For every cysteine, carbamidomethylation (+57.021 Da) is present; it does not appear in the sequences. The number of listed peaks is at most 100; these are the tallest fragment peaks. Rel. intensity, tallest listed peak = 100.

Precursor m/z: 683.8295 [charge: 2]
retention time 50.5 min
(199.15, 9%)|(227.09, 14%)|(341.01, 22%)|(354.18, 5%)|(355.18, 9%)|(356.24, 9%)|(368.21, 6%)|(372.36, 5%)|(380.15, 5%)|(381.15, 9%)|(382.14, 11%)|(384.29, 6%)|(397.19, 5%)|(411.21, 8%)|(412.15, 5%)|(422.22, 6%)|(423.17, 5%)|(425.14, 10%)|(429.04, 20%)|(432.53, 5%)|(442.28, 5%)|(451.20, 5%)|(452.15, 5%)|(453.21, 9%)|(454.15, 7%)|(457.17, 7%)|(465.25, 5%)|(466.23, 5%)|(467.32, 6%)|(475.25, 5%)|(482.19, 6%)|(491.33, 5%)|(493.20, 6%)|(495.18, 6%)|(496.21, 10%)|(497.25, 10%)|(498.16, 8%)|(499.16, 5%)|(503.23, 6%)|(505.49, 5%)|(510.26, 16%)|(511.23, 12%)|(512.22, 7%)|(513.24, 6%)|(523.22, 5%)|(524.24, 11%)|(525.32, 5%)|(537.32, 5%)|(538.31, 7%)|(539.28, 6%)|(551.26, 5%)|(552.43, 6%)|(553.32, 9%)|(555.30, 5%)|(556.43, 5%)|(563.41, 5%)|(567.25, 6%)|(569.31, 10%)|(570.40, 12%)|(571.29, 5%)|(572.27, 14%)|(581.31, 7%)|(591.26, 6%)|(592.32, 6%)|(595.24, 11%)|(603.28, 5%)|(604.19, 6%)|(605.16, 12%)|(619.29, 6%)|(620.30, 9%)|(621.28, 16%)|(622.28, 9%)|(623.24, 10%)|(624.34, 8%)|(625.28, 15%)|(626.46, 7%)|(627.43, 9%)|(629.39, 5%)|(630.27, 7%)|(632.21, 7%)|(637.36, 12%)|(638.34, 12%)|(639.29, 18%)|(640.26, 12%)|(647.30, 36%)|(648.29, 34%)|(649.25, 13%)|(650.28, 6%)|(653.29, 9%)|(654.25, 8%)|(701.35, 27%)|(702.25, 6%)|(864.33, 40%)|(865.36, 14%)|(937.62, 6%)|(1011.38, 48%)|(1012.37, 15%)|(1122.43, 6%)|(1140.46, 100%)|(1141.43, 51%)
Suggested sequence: LIEFYEDYFK (very strong)
Formula: C68H91N11O19
Error: -3.5 ppm
Share of listed intensity explained: 35%
Bonds covered: 7 of 9
From protein: Thyrotropin-releasing hormone-degrading ectoenzyme (TRHDE, Q9UKU6)
Residues: 421-430
Species: Homo sapiens
Neutral mass: 1365.644 Da
Fragment annotation: {"y3 +YFK": 457.17, "y4 +D": 572.27, "y5 +E": 701.35, "y6 +Y": 864.33, "y7 +F": 1011.38, "y8 +E": 1140.46, "y9^2 +I": 627.43, "b2 +LI": 227.09, "b4 +EF": 503.23, "y4-NH3": 555.30, "y8-H2O": 1122.43, "a2": 199.15, "a4": 475.25, "a5": 638.34, "y5 iso1": 702.25, "y6 iso1": 865.36, "y7 iso1": 1012.37, "y8 iso1": 1141.43}

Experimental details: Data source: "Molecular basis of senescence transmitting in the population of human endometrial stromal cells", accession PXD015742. The biological material was derived from Homo sapiens. The sample: strain: endometrial stromal cells from menstrual blood; material: conditioned medium (secretome); treatment: untreated (young control); medium: serum-free DMEM/F12, 16 h conditioning. Digestion was done with trypsin. Instrument for these spectra: LTQ Orbitrap Velos. Fragment tolerance: 0.5 m/z.